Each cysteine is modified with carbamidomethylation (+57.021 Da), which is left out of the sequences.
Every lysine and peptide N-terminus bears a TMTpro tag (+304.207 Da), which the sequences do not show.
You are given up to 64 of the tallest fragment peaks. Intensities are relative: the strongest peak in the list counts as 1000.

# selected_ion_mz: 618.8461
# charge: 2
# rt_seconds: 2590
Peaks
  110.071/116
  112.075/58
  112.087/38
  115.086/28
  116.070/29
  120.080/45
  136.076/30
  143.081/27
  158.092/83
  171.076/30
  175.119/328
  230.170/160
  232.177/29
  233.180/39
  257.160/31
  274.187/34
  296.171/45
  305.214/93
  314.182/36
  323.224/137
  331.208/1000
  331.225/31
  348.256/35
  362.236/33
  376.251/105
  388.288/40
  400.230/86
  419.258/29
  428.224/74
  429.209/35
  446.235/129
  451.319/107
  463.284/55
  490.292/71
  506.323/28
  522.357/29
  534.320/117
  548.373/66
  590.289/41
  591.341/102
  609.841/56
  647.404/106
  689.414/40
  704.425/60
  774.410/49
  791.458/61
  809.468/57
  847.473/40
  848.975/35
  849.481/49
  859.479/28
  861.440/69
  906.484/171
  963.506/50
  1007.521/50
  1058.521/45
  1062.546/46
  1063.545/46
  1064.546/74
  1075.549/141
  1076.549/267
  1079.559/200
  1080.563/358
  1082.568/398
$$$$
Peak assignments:
m/z 175.119: y(1) +R
m/z 274.187: y(2) +V
m/z 331.208: y(3) +G
m/z 446.235: y(4) +D
m/z 590.289: y(6) +GS
m/z 774.410: y(8) +AL
m/z 861.440: y(9) +S
m/z 376.251: b(1) +A
m/z 463.284: b(2) +S
m/z 534.320: b(3) +A
m/z 647.404: b(4) +L
m/z 704.425: b(5) +G
m/z 791.458: b(6) +S
m/z 906.484: b(7) +D
m/z 963.506: b(8) +G
m/z 158.092: y(1)-NH3
m/z 257.160: y(2)-NH3
m/z 314.182: y(3)-NH3
m/z 428.224: y(4)-H2O
m/z 429.209: y(4)-NH3
m/z 348.256: a(1)
m/z 506.323: a(3)
m/z 609.841: parent-H2O++
m/z 112.087: immonium R-NH3
m/z 305.214: whole tag
Match: ASALGSDGVR (prob. 0.99)
Modifications: only the fixed ones
Formula: C45[13C]7H90N14[15N]2O18
Precursor error: -1.5 ppm
Share of listed intensity explained: 47%
From protein: Isoform 3 of Unconventional myosin-Ic (MYO1C, O00159-3)
Position in protein: 5-14
Protein's organism: Homo sapiens
Precursor neutral mass: 1235.678 Da
Stretches of unproven order: none

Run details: The sample was obtained from Homo sapiens. Protease: trypsin. For these measurements the instrument was Orbitrap Exploris 480 and fragmentation was done by HCD.